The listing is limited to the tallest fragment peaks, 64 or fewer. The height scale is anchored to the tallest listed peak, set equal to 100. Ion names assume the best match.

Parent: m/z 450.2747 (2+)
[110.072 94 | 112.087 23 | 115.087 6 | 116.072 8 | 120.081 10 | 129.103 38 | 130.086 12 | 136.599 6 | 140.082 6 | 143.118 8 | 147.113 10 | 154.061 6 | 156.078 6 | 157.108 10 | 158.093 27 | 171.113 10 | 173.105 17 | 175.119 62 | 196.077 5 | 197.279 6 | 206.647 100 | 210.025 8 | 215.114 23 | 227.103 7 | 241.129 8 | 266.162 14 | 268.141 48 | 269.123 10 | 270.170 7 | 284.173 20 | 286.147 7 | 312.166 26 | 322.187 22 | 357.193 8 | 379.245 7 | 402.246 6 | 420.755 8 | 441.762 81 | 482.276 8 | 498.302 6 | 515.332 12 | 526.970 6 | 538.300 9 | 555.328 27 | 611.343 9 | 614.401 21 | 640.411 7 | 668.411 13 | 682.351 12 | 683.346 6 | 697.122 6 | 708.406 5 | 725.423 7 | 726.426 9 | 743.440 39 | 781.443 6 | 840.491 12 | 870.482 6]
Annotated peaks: y1 +R at 175.119; y4 +GIG at 402.246; y5 +L at 515.332; y6 +V at 614.401; y7 +E at 743.440; b2 +RE at 286.147; b4 +VL at 498.302; b5 +G at 555.328; b6 +I at 668.411; b7 +G at 725.423; y1-18 at 157.108; y1-17 at 158.093; y2-17 at 215.114; y7-17 at 726.426; b2-18 at 268.141; b2-17 at 269.123; b5-17 at 538.300; b7-17 at 708.406; a6 at 640.411; precursor-17^2 at 441.762; LG-28 internal at 143.118; LG internal at 171.113; Imm-R-17 at 112.087
Proposed sequence: REVLGIGR
Est. probability: 99%
Calculated monoisotopic mass: 898.5348 Da | Explained intensity: 47% | Cleavages seen: 7 of 7 | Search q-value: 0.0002 | Protein's organism: Pyrococcus furiosus

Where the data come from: Material from Pyrococcus furiosus was analysed. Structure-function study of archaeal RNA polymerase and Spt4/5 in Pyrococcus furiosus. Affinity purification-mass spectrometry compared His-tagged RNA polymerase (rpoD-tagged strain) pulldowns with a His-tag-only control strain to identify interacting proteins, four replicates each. Sample conditions: strain: HisOnly; material: His-tag affinity eluate from cell lysate; genotype: plasmid expressing 6xHis-tag only; treatment: pulldown bait: His-tag only (control); time: 12 hours growth; medium: half-strength SME with yeast extract, peptone, pyruvate; setting: 95 °C, anaerobic. The protein sample was treated with trypsin for digestion. Instrument | Q Exactive HF.